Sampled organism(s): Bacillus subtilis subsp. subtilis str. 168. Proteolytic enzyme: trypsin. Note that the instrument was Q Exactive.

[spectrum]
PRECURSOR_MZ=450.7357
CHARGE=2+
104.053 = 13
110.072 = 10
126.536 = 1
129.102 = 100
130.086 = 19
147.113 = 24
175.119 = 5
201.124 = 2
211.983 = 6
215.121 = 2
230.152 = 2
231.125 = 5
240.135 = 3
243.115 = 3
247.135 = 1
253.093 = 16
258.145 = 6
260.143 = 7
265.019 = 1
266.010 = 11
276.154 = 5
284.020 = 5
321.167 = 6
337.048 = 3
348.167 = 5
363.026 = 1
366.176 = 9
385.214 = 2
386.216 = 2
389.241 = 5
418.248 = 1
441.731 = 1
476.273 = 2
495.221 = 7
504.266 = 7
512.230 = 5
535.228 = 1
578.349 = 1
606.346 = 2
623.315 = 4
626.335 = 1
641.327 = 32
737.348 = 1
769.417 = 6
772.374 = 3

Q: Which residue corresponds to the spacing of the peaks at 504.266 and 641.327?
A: The gap comes to 137.061. The residue that fits is histidine (H), residue mass 137.059.

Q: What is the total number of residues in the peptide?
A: 7 residues long.

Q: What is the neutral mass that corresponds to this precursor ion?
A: Multiplying (m/z − 1.00728) by 2 gives a neutral mass of 899.457 Da.

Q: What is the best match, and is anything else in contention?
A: MKHDIEK
Match probability: 0.99

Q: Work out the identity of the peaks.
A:
104.053 Imm-M
110.072 Imm-H
129.102 y1-H2O
130.086 y1-NH3
147.113 y1
243.115 b2-NH3
253.093 internal HD
258.145 y2-H2O
260.143 b2
276.154 y2
321.167 y5++
366.176 internal HDI
385.214 y6++
389.241 y3
441.731 precursor-H2O++
495.221 internal HDIE
504.266 y4
512.230 b4
623.315 y5-H2O
641.327 y5
769.417 y6

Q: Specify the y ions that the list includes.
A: y1, y2, y3, y4, y5 and y6.

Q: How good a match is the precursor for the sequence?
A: From the calculated m/z, 450.7340, an error of +3.7 ppm follows.